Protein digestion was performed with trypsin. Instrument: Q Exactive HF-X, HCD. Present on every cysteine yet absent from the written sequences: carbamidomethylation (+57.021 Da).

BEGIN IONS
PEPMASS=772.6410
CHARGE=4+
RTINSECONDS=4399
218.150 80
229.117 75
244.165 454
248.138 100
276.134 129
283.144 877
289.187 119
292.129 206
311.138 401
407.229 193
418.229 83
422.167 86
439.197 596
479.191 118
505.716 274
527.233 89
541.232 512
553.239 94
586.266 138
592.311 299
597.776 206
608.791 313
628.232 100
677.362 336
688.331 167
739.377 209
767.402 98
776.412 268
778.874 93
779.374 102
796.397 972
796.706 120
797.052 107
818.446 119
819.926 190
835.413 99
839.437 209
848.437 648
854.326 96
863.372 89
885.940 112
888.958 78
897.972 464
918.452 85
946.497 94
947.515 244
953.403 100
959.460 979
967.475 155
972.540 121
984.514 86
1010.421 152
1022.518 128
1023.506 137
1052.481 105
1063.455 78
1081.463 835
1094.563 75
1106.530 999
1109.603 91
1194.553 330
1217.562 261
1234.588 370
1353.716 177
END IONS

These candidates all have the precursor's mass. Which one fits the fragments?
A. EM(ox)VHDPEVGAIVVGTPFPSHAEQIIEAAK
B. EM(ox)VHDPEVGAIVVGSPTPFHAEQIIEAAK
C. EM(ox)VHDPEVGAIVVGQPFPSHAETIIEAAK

B
Compare the matched b and y ions: 18 for A, 21 for B and 16 for C.

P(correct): 0.99
What each peak is:
218.150	y2
289.187	y3
418.229	y4
479.191	internal HDPE
505.716	b9++
541.232	b10++
597.776	b11++
628.232	b5
677.362	y12++
767.402	y14-H2O++
776.412	y14++
819.926	y15++
839.437	y16-H2O++
848.437	y16++
854.326	b7
888.958	y17-H2O++
897.972	y17++
947.515	y18++
953.403	b8
972.540	y9
1010.421	b9
1063.455	b10-H2O
1081.463	b10
1109.603	y10
1194.553	b11
1353.716	y12
Further peaks fit a co-eluting peptide: FYQFYGFGQYPK (2+), giving y2 244.165, b2 311.138, y3 407.229, b3 439.197, b4 586.266, y5 592.311, y6 739.377, y7 796.397, y8 959.460, y9 1106.530, y10 1234.588